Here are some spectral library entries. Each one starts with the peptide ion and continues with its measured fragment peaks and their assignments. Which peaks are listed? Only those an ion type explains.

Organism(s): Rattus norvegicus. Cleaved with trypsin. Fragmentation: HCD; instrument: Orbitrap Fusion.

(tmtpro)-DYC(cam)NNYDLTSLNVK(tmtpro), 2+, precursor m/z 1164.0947
```
136.08/5 <imm. Y>
173.13/3 <internal-SL-CO>
201.12/4 <internal-SL>
305.21/33 <intact tag>
324.10/3 <internal-YC(cam)>
420.24/78 <b1>
451.32/100 <y1>
507.18/3 <internal-NNYD>
550.39/34 <y2>
555.31/8 <a2>
583.30/27 <b2>
664.43/40 <y3>
715.34/8 <a3>
743.34/17 <b3>
777.52/15 <y4>
829.38/4 <a4>
857.38/17 <b4>
864.55/24 <y5>
943.43/5 <a5>
965.59/13 <y6>
971.42/22 <b5>
1078.68/11 <y7>
1106.49/7 <a6>
1134.48/9 <b6>
1135.49/9 <b6 iso1>
1155.59/4 <precursor-NH3^2>
1193.71/5 <y8>
1232.48/7 <b7-NH3>
1249.51/27 <b7>
1250.51/33 <b7 iso1>
1362.60/6 <b8>
```
Conf.: 0.99

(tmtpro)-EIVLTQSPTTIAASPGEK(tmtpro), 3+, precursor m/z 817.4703
```
230.11/13 <internal-TQ>
305.21/53 <intact tag>
367.72/20 <y4^2>
406.26/10 <a1>
434.26/18 <b1>
451.32/100 <y1>
519.35/13 <a2>
547.34/20 <b2>
562.35/9 <y2-H2O>
637.38/17 <y3>
646.41/33 <b3>
734.44/75 <y4>
759.49/46 <b4>
821.47/24 <y5>
860.54/21 <b5>
892.51/11 <y6>
963.54/11 <y7>
970.59/11 <b6-H2O>
988.60/19 <b6>
1057.62/11 <b7-H2O>
1075.63/39 <b7>
```
Conf.: 0.99

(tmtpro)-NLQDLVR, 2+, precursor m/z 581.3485
```
158.09/11 <y1-NH3>
175.12/90 <y1>
185.16/7 <internal-LV-CO>
201.12/3 <internal-DL-CO>
213.16/4 <internal-LV>
229.12/4 <internal-DL>
242.15/4 <internal-LQ>
244.09/8 <internal-QD>
257.16/14 <y2-NH3>
274.19/9 <y2>
305.21/8 <intact tag>
357.18/13 <internal-LQD>
370.24/6 <y3-NH3>
387.27/100 <y3>
419.26/32 <b1>
485.27/7 <y4-NH3>
502.30/7 <y4>
504.35/5 <a2>
532.34/16 <b2>
630.36/4 <y5>
660.40/8 <b3>
743.44/7 <y6>
758.40/4 <b4-NH3>
775.43/57 <b4>
888.51/14 <b5>
```
Conf.: 0.99

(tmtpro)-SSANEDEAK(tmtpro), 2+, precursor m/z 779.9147
```
305.21/55 <intact tag>
364.25/21 <a1>
392.25/57 <b1>
451.32/94 <y1>
479.28/39 <b2>
522.32/12 <a3>
522.36/55 <y2>
550.32/34 <b3>
633.39/16 <y3-H2O>
651.40/100 <y3>
664.36/53 <b4>
766.43/32 <y4>
770.91/11 <precursor-H2O^2>
771.40/32 <precursor-NH3^2>
793.40/22 <b5>
891.40/12 <b6-NH3>
895.47/23 <y5>
908.43/91 <b6>
1009.51/27 <y6>
1019.46/10 <b7-H2O>
1037.47/69 <b7>
1108.50/42 <b8>
1167.58/16 <y8>
```
Conf.: 0.99

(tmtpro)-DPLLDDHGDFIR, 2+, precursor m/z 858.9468
```
120.08/4 <imm. F>
158.09/4 <y1-NH3>
175.12/26 <y1>
288.20/4 <y2>
305.21/13 <intact tag>
310.11/3 <internal-DHG>
420.24/84 <b1>
435.27/48 <y3>
517.29/4 <b2>
550.30/5 <y4>
602.38/4 <a3>
607.32/5 <y5>
630.38/9 <b3>
641.81/14 <b9^2>
691.34/3 <internal-PLLDDH>
727.35/6 <y6-NH3>
744.38/100 <y6>
849.94/4 <precursor-H2O^2>
973.52/9 <b6>
974.43/4 <y8>
1087.52/5 <y9>
1279.64/5 <y11-H2O>
1297.65/75 <y11>
```
Conf.: 0.99

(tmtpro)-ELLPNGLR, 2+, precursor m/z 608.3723
```
158.09/26 <y1-NH3>
175.12/86 <y1>
269.12/38 <internal-PNG>
271.18/9 <y2-NH3>
285.16/5 <internal-NGL>
305.21/19 <intact tag>
328.20/13 <y3-NH3>
345.22/15 <y3>
382.21/26 <internal-LPNG>
406.26/7 <a1>
434.26/65 <b1>
442.24/23 <y4-NH3>
519.35/10 <a2>
539.29/89 <y5-NH3>
547.34/69 <b2>
556.32/48 <y5>
632.43/15 <a3>
652.38/10 <y6-NH3>
660.43/100 <b3>
669.40/18 <y6>
782.49/62 <y7>
871.52/5 <b5>
928.54/11 <b6>
```
Conf.: 0.99